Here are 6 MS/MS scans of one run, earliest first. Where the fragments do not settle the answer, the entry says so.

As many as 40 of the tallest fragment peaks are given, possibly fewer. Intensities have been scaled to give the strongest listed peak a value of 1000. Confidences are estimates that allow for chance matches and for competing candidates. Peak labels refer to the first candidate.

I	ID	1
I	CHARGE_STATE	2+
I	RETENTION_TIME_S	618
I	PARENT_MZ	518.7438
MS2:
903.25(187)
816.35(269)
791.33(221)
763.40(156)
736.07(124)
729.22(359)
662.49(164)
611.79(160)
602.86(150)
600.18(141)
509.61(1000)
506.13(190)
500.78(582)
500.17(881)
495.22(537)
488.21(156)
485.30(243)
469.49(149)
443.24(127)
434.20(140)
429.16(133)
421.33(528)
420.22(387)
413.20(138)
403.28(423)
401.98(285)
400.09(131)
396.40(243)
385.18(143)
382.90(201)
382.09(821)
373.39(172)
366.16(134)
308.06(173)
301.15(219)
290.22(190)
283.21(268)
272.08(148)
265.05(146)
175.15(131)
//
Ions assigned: no ion series assigned
Best candidate: unidentified

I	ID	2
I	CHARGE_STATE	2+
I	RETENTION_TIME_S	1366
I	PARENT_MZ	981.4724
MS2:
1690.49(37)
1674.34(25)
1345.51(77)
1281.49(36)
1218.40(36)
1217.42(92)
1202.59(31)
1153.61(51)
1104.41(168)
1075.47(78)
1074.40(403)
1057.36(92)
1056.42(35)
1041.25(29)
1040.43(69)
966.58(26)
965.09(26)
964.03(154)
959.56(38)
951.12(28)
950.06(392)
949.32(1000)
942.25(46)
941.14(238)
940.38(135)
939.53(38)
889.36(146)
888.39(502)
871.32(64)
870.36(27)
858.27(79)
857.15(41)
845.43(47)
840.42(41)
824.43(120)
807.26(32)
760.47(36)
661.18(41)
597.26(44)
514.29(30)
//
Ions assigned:
514.29  y4
661.18  y5 +M[+15.9949]
888.39  y7 +QV
1104.41  y9 +TD
1217.42  y10 +L
1345.51  y11 +K
845.43  y14^2+ +NTE
858.27  b8
959.56  b9 +T
1074.40  b10 +D
1202.59  b11 +Q
870.36  y7-H2O
871.32  y7-NH3
840.42  b8-H2O
1056.42  b10-H2O
1057.36  b10-NH3
889.36  y7 13C
1075.47  b10 13C
1218.40  y10 13C
Best candidate: NASNTEKLTDQVM[+15.9949]QNPR (almost certain)
Chemical formula: C78H132N26O31S; Share of listed intensity explained: 44%

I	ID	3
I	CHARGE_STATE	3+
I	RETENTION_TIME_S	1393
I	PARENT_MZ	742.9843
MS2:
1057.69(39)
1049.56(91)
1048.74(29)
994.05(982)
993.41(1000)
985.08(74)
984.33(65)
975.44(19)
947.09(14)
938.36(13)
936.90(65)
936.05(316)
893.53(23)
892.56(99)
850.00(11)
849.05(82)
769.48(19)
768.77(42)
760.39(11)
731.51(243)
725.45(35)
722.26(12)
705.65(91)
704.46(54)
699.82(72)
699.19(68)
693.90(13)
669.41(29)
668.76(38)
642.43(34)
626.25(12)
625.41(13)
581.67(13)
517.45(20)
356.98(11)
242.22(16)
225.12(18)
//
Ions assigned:
668.76  y11^2+
704.46  y12^2+ +A
768.77  y13^2+ +E
849.05  y14^2+ +C[+57.0215]
892.56  y15^2+ +S
936.05  y16^2+ +S
993.41  y17^2+ +D
1057.69  y18^2+ +Q
705.65  y18^3+
984.33  y17-H2O^2+
Best candidate: IQDSSC[+57.0215]EASSELRENGEC[+57.0215]R (almost certain)
Chemical formula: C84H139N29O38S2; Share of listed intensity explained: 48%

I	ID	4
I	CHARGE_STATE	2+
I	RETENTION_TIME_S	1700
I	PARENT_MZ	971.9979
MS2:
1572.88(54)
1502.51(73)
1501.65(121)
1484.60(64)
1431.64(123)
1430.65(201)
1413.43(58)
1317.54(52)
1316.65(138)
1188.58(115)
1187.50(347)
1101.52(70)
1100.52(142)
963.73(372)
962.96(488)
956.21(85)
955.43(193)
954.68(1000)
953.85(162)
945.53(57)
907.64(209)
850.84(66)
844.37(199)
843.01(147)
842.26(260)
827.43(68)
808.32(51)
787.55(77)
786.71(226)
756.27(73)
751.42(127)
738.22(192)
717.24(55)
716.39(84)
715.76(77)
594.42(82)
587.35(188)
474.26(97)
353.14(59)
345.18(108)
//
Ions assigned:
345.18  y3 +AVR
474.26  y4 +E
587.35  y5 +L
716.39  y6 +E
844.37  y7 +Q
1100.52  y9 +KQ
1187.50  y10 +S
594.42  y10^2+
1316.65  y11 +E
1430.65  y12 +N
715.76  y12^2+
1501.65  y13 +A
751.42  y13^2+
1572.88  y14 +A
786.71  y14^2+
850.84  y15^2+ +Q
907.64  y16^2+ +L
756.27  b7
827.43  y7-NH3
1484.60  y13-NH3
353.14  b3-H2O
738.22  b7-H2O
962.96  prec-H2O^2+
1101.52  y9 13C
1188.58  y10 13C
1317.54  y11 13C
1431.64  y12 13C
1502.51  y13 13C
Best candidate: ELQAANESKQQELEAVR (almost certain)
Chemical formula: C80H135N25O31; Share of listed intensity explained: 60%

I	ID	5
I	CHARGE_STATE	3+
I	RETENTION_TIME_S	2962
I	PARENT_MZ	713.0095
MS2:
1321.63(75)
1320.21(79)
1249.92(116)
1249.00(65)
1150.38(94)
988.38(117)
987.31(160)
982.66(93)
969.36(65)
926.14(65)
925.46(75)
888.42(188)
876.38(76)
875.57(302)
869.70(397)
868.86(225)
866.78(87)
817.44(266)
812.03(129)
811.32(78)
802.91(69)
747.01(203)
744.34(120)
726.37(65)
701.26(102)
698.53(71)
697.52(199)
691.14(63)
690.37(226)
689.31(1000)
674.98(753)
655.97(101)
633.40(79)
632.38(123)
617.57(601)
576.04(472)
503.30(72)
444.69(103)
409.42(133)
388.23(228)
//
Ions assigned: no ion series assigned
Best candidate: none found

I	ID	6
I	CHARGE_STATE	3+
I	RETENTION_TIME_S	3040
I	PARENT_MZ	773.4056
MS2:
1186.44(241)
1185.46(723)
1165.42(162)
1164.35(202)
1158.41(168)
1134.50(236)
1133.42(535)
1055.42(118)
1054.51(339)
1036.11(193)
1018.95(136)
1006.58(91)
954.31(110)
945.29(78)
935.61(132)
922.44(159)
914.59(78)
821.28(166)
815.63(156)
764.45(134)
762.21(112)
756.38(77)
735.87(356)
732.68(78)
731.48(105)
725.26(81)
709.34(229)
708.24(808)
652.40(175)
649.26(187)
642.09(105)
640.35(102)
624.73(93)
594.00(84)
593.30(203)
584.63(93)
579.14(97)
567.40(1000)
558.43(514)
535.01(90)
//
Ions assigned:
708.24  y6
821.28  y7 +L
922.44  y8 +T
1133.42  y10 +PN
567.40  y10^2+
649.26  y11^2+ +Y
954.31  y17^2+
1018.95  y18^2+ +E
1054.51  y19^2+ +A
735.87  y20^3+ +P
1185.46  b11
593.30  b11^2+
1036.11  b19^2+
945.29  y17-H2O^2+
709.34  y6 13C
1134.50  y10 13C
1186.44  b11 13C
Best candidate: LPAEEKAPVSYPNTLPESFTK (almost certain)
Chemical formula: C106H164N24O34; Share of listed intensity explained: 65%

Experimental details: Source organism: Homo sapiens. SILAC-labelled cell lysates (SW480 light, SW620 heavy) mixed, digested, separated by strong cation exchange fractionation followed by reversed-phase nanoLC-MS/MS with CID on an LTQ Orbitrap Velos. Sample details: material: cultured cells; health: colorectal cancer; mixed cell lines: SW480 (non-metastatic) and SW620 (metastatic). Proteins were cut into peptides with trypsin. Acquisition was done on LTQ Orbitrap Velos. Fragment masses are of low resolution, good to about 0.5 m/z.